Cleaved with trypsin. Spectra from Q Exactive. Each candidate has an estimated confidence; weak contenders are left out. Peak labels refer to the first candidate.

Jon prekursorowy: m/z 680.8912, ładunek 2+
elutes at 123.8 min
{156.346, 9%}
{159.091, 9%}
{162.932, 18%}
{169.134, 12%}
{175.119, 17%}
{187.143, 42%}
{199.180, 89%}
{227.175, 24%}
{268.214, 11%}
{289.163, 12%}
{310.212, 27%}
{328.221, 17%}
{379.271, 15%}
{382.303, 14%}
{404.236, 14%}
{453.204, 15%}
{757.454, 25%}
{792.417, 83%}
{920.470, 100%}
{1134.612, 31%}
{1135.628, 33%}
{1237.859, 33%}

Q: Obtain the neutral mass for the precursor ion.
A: The m/z less the proton mass (1.00728), all multiplied by 2, is 1359.768 Da.

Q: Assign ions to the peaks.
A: Imm-W 159.091; y1 175.119; a2 199.180; b2 227.175; y2 289.163; b3-H2O 310.212; b3 328.221; y6 792.417; y7 920.470; y9 1134.612

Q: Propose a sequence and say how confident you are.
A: LITIQGWFINR, probability 99%